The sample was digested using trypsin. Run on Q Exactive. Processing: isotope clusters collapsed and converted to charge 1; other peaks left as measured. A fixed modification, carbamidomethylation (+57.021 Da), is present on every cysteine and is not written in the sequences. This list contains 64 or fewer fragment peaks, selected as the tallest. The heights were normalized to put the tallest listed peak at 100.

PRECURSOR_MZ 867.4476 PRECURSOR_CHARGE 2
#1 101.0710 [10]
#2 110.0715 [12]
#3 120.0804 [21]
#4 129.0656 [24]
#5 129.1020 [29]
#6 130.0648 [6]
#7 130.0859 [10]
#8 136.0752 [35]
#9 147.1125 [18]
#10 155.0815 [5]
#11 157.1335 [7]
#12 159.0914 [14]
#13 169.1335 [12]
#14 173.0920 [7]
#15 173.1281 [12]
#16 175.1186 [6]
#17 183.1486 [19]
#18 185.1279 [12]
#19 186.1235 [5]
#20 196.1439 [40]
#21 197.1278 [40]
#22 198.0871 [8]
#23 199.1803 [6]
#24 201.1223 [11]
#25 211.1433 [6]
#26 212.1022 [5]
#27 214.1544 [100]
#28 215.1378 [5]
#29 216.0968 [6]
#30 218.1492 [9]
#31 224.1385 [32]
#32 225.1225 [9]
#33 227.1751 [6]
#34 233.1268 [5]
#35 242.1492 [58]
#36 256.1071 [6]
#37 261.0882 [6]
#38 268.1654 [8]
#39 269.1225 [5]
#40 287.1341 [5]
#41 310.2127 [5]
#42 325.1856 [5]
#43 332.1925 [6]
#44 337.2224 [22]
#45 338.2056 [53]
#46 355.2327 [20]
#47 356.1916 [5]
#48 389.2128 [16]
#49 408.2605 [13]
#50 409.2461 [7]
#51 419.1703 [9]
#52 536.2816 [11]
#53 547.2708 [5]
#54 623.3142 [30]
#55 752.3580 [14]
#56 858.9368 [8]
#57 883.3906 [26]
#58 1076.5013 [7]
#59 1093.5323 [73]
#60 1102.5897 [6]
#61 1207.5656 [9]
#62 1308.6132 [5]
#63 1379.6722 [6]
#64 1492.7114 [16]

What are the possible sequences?
QILATNPIMESFGNAK (confidence 99%)

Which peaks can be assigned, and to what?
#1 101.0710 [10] [a1]
#2 110.0715 [12] [unknown]
#3 120.0804 [21] [Imm-F]
#4 129.0656 [24] [unknown]
#5 129.1020 [29] [y1-H2O]
#6 130.0648 [6] [unknown]
#7 130.0859 [10] [y1-NH3]
#8 136.0752 [35] [unknown]
#9 147.1125 [18] [y1]
#10 155.0815 [5] [int. AT-H2O]
#11 157.1335 [7] [int. LA-CO]
#12 159.0914 [14] [unknown]
#13 169.1335 [12] [unknown]
#14 173.0920 [7] [int. AT]
#15 173.1281 [12] [unknown]
#16 175.1186 [6] [unknown]
#17 183.1486 [19] [int. PI-CO]
#18 185.1279 [12] [int. LA]
#19 186.1235 [5] [unknown]
#20 196.1439 [40] [unknown]
#21 197.1278 [40] [unknown]
#22 198.0871 [8] [int. TN-H2O]
#23 199.1803 [6] [int. IL-CO]
#24 201.1223 [11] [y2-NH3]
#25 211.1433 [6] [int. PI]
#26 212.1022 [5] [int. NP]
#27 214.1544 [100] [a2]
#28 215.1378 [5] [unknown]
#29 216.0968 [6] [int. TN]
#30 218.1492 [9] [y2]
#31 224.1385 [32] [b2-H2O]
#32 225.1225 [9] [b2-NH3]
#33 227.1751 [6] [int. IL]
#34 233.1268 [5] [unknown]
#35 242.1492 [58] [b2]
#36 256.1071 [6] [unknown]
#37 261.0882 [6] [int. ME]
#38 268.1654 [8] [unknown]
#39 269.1225 [5] [int. ATN-H2O]
#40 287.1341 [5] [int. ATN]
#41 310.2127 [5] [unknown]
#42 325.1856 [5] [int. NPI]
#43 332.1925 [6] [y3]
#44 337.2224 [22] [b3-H2O]
#45 338.2056 [53] [b3-NH3]
#46 355.2327 [20] [b3]
#47 356.1916 [5] [unknown]
#48 389.2128 [16] [y4]
#49 408.2605 [13] [b4-H2O]
#50 409.2461 [7] [b4-NH3]
#51 419.1703 [9] [unknown]
#52 536.2816 [11] [y5]
#53 547.2708 [5] [y10²⁺]
#54 623.3142 [30] [y6]
#55 752.3580 [14] [y7]
#56 858.9368 [8] [parent-NH3²⁺]
#57 883.3906 [26] [y8]
#58 1076.5013 [7] [y10-NH3]
#59 1093.5323 [73] [y10]
#60 1102.5897 [6] [unknown]
#61 1207.5656 [9] [y11]
#62 1308.6132 [5] [y12]
#63 1379.6722 [6] [unknown]
#64 1492.7114 [16] [unknown]

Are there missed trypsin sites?
No, none.

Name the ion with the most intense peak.
m/z 214.1544: a2, the first 2 residues (QI), charge 1+, minus CO.

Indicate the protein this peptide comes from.
Myosin 2 (DASC09_027530, A0AAV5QMN5, Saccharomycopsis crataegensis), residues 214 to 229.

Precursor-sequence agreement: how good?
Referenced to the computed m/z of 867.4482, the error is -0.7 ppm.